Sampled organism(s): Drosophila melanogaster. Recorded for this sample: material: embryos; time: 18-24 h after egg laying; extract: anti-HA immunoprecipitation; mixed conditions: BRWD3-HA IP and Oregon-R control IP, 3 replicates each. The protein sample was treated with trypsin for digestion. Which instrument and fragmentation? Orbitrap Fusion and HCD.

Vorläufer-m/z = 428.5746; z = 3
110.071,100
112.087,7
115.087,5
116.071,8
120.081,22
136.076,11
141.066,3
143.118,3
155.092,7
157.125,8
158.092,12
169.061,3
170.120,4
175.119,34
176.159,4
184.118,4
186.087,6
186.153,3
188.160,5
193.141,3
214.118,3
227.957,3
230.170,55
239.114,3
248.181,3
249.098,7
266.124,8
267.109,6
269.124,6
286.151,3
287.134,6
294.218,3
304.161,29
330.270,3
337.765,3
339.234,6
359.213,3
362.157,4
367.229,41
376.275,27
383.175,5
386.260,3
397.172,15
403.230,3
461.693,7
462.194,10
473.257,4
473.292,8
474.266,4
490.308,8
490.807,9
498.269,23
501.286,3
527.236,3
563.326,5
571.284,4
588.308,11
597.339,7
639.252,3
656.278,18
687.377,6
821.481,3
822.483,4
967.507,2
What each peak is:
110.071: immonium H
112.087: immonium R-NH3
158.092: y1-NH3
175.119: y1
184.118: b1++
186.087: internal NA
214.118: internal VN
230.170: tag ion
286.151: y2-H2O
287.134: y2-NH3
304.161: y2
339.234: a1
367.229: b1
403.230: y3
474.266: y4
498.269: b2
571.284: y5-NH3
588.308: y5
597.339: b3
687.377: y6
First choice: (tmt)-HMVVNAVER (firm)
Chemical formula: C52[13C]4H95N16[15N]O15S
Calculated mass: 1282.7019 Da
Error: +0.1 ppm
Backbone bonds with an ion: 8 of 8
Source protein: Not1, isoform H (Not1, A0A0B4LEZ3)
Precursor neutral mass: 1282.702 Da